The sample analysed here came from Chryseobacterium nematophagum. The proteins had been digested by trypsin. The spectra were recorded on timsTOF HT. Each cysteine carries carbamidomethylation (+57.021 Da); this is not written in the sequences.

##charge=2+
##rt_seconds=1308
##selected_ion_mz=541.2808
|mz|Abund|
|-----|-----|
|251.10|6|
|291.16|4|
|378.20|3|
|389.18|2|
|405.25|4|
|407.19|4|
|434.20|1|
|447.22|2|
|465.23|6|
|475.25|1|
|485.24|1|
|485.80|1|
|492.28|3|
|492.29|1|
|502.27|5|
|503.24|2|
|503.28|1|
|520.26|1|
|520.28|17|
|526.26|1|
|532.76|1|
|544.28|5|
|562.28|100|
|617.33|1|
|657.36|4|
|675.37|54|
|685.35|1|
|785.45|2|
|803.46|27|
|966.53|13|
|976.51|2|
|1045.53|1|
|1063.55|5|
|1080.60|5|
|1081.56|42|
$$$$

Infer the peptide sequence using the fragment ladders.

The precursor at m/z 541.2808, charge 2+, has a neutral mass of 1080.547 Da.

Here is the y series, read from the C-terminus and starting from water plus a proton (19.018):
y? 291.16: +272.14 = a stretch that the mass alone does not identify
y? 378.20: +87.04 = S
y? 465.23: +87.03 = S
y? 562.28: +97.05 = P
y? 675.37: +113.09 = L/I
y? 803.46: +128.09 = K
y? 966.53: +163.07 = Y
Beyond the last y ion, up to the whole peptide (MH+): 115.02 = D

With a proton (1.007) as the starting point, the b ladder from the N-terminus reads:
b? 407.19: +406.18 = a stretch that the mass alone does not identify
b? 520.28: +113.09 = L/I
b? 617.33: +97.05 = P

These singly charged ions give only part of the sequence: DYKLPSS[272.14 Da]. L is written for L/I.

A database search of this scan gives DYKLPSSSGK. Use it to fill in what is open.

SGK accounts for the 272.14 gap (calc. 272.148).
The whole peptide comes to 1080.545 Da, against 1080.547 measured.

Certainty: 0.99
Ion assignments: a2 = 251.10; y3 = 291.16; y4 = 378.20; b3-H2O = 389.18; internal-YKL = 405.25; b3 = 407.19; y5-H2O = 447.22; y5 = 465.23; y9-NH3²⁺ = 475.25; a4 = 492.28; b4-H2O = 502.27; b4-NH3 = 503.24; b4 = 520.28; precursor-NH3²⁺ = 532.76; y6-H2O = 544.28; y6 = 562.28; b5 = 617.33; y7-H2O = 657.36; y7 = 675.37; y8-H2O = 785.45; y8 = 803.46; y9 = 966.53; precursor = 1081.56